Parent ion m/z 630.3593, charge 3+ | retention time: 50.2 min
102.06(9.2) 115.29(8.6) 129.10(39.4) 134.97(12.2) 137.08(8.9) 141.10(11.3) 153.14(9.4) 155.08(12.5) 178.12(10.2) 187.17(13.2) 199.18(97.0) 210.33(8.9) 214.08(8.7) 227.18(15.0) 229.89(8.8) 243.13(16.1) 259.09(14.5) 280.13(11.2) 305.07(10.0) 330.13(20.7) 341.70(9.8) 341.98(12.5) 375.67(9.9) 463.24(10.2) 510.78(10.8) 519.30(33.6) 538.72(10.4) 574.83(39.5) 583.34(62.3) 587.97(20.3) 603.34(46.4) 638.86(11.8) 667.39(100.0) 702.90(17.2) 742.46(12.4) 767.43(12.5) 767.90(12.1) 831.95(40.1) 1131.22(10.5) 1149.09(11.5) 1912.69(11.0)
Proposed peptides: {"IIEEAPAPGINPEVRRK": 0.90}
Elemental formula: C83H141N25O25; Calculated monoisotopic mass: 1888.0530 Da; Precursor mass error: +1.6 ppm; Share of listed intensity explained: 58%; Cleavages seen: 5 of 16; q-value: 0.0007; Protein match: Methylcrotonoyl-CoA carboxylase subunit alpha, mitochondrial (Mccc1, Q99MR8); Position in protein: 281-297; Measured neutral mass: 1888.056 Da; Order not shown by the fragments: P6-A7, P8-K17
Assigned peaks:
* 102.06 = imm E
* 129.10 = y1-H2O
* 155.08 = internal-PG
* 199.18 = a2
* 227.18 = b2
* 243.13 = internal-IE
* 259.09 = internal-EE
* 330.13 = internal-EEA
* 574.83 = y10-NH3^2
* 583.34 = y10^2
* 667.39 = y12^2
* 702.90 = y13^2
* 767.43 = y14^2
* 831.95 = y15^2

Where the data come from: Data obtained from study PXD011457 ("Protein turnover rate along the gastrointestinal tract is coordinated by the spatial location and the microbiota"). Source species: Mus musculus. Sample details: fraction: SAX fraction pH 11. The peptides result from digestion with trypsin. The experiment used HCD for fragmentation.